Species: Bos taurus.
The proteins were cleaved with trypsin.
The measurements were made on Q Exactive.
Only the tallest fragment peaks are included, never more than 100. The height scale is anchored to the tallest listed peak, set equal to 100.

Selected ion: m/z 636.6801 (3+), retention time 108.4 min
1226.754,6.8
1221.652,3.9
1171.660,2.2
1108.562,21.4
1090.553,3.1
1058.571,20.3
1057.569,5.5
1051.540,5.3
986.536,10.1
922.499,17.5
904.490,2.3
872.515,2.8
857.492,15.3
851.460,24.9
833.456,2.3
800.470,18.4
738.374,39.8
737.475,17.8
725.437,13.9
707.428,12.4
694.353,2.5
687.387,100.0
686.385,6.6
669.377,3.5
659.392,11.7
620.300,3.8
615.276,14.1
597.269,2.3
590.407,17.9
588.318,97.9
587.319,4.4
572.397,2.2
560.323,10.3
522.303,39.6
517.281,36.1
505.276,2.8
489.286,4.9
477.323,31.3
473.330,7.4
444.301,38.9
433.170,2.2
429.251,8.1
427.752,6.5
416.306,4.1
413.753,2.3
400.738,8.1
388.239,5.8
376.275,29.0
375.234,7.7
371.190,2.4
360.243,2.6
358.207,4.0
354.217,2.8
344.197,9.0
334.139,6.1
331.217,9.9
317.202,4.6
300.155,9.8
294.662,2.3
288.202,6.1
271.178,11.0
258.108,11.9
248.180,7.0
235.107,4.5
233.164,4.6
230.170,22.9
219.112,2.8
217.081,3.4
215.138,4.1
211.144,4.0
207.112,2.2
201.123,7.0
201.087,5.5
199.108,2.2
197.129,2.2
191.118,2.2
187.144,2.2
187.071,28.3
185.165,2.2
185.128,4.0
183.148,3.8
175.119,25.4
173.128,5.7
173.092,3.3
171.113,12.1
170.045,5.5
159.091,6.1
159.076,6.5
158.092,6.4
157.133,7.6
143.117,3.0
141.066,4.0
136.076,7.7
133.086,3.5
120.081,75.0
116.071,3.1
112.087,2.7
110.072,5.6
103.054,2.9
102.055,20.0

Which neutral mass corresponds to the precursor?
1907.018 Da, found by subtracting 1.00728 from the m/z and multiplying the difference by 3.

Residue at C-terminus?
Arginine, written R.

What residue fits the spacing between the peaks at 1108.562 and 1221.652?
The difference is 113.090, which corresponds to leucine or isoleucine (L/I), residue mass 113.084.

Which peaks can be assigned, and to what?
175.119  y1
288.202  y2
375.234  y3
522.303  y4
738.374  y6
851.460  y7
922.499  y8
1051.540  y9
1108.562  y10
1221.652  y11
317.202  b1
388.239  b2
517.281  b3
588.318  b4
687.387  b5
800.470  b6
857.492  b7
986.536  b8
1057.569  b9
158.092  y1-17
271.178  y2-17
358.207  y3-17
505.276  y4-17
620.300  y5-17
833.456  y7-18
904.490  y8-18
1090.553  y10-18
669.377  b5-18
360.243  a2
489.286  a3
560.323  a4
659.392  a5
143.117  internal-AV-28
157.133  internal-AL-28
159.076  internal-GE-28
171.113  internal-AV
173.092  internal-AE-28
173.128  internal-SL-28
185.128  internal-AL
187.071  internal-GE
187.144  internal-LT-28
197.129  internal-LT-18
201.087  internal-AE
201.123  internal-SL
207.112  internal-FS-28
215.138  internal-LT
217.081  internal-TD
235.107  internal-FS
258.108  internal-GEA
300.155  internal-EAV
371.190  internal-AEAV
102.055  E immonium
112.087  R-17 immonium
120.081  F immonium
230.170  intact tag

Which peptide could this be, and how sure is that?
[+229.1629]-SAEAVLGEALTDFSLR
Certainty: 0.99
Close rivals: none

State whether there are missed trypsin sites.
None were missed.